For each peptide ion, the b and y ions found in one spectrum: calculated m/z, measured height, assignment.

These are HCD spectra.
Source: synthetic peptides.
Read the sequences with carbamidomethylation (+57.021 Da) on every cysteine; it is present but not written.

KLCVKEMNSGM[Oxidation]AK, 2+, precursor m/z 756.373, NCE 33
147.113 571 = y1
218.150 714 = y2
242.186 286 = b2
402.217 500 = b3
501.285 500 = b4
506.234 214 = y9++
509.239 214 = y5
623.282 286 = y6
629.380 286 = b5
635.783 929 = y11++
692.325 500 = y12++
754.322 357 = y7
883.365 714 = y8
1003.506 214 = b8
1011.460 1000 = y9
1110.528 357 = y10
1270.559 428 = y11

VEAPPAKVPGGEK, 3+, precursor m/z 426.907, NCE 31
147.113 40 = y1
229.118 250 = b2
244.129 60 = y5++
300.155 30 = b3
390.198 40 = y4
441.756 320 = y9++
487.251 400 = y5
490.282 1000 = y10++
525.801 120 = y11++
565.298 20 = b6
586.320 80 = y6
590.322 70 = y12++
714.414 50 = y7
785.452 70 = y8
882.504 390 = y9
979.557 40 = y10

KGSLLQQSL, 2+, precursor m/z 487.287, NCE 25
132.102 520 = y1
186.124 20 = b2
219.134 1000 = y2
250.166 10 = b5++
273.156 30 = b3
314.195 190 = b6++
347.193 270 = y3
378.224 300 = b7++
386.240 200 = b4
421.740 620 = b8++
475.251 150 = y4
499.324 560 = b5
588.335 60 = y5
627.382 610 = b6
755.441 980 = b7
842.473 550 = b8

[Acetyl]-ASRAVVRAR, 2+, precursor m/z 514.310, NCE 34
175.119 1000 = y1
201.087 250 = b2
246.156 280 = y2
357.188 290 = b3
391.735 190 = b7++
427.254 360 = b8++
527.294 220 = b5
600.394 110 = y5
626.362 170 = b6
671.431 250 = y6
853.500 110 = b8

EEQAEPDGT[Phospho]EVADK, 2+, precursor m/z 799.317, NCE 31
147.113 50 = y1
259.092 90 = b2
262.140 80 = y2
333.177 120 = y3
387.151 160 = b3
432.245 80 = y4
458.188 170 = b4
506.205 130 = y9++
561.288 90 = y5
587.231 90 = b5
742.302 40 = y6
1011.403 1000 = y9
1140.446 40 = y10
1211.483 150 = y11

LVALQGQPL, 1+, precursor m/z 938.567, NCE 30
132.102 50 = y1
213.160 360 = b2
229.155 410 = y2
284.197 1000 = b3
397.281 350 = b4
525.340 290 = b5
582.361 220 = b6
710.420 230 = b7

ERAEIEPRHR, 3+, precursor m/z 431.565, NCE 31
175.119 310 = y1
283.169 1000 = y4++
286.151 30 = b2
312.178 30 = y2
404.233 100 = y6++
468.754 20 = y7++
486.231 170 = b4
491.259 110 = b8++
504.273 80 = y8++
559.789 90 = b9++
599.315 110 = b5
728.357 270 = b6

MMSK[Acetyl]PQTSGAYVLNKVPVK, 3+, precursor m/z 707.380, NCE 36
147.113 340 = y1
246.181 90 = y2
263.088 280 = b2
343.234 1000 = y3
350.120 30 = b3
423.696 20 = b7++
442.302 160 = y4
520.226 40 = b4
570.397 90 = y5
684.440 150 = y6
688.401 30 = y13++
752.430 70 = y14++
797.524 210 = y7
800.956 310 = y15++
896.593 110 = y8
1059.656 100 = y9
1061.475 20 = b10
1130.693 30 = y10
1187.715 110 = y11
1274.747 120 = y12
1375.794 200 = y13
1600.906 30 = y15

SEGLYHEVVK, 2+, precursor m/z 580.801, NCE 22
147.113 250 = y1
217.082 340 = b2
246.181 100 = y2
274.103 290 = b3
345.250 60 = y3
387.187 200 = b4
387.711 20 = y6++
444.253 40 = y7++
458.214 10 = b8++
472.764 1000 = y8++
474.292 90 = y4
537.285 130 = y9++
550.251 50 = b5
611.351 300 = y5
687.310 60 = b6
774.414 510 = y6
816.352 50 = b7
887.499 50 = y7
915.421 140 = b8
944.520 410 = y8
1014.489 250 = b9

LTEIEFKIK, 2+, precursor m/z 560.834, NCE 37
147.113 354 = y1
215.139 1000 = b2
260.197 405 = y2
344.182 342 = b3
388.292 532 = y3
389.247 240 = y6++
453.768 25 = y7++
457.266 25 = b4
504.292 127 = y8++
535.360 835 = y4
586.308 13 = b5
664.403 785 = y5
777.487 823 = y6
861.472 190 = b7
906.529 607 = y7
974.556 13 = b8
1007.577 430 = y8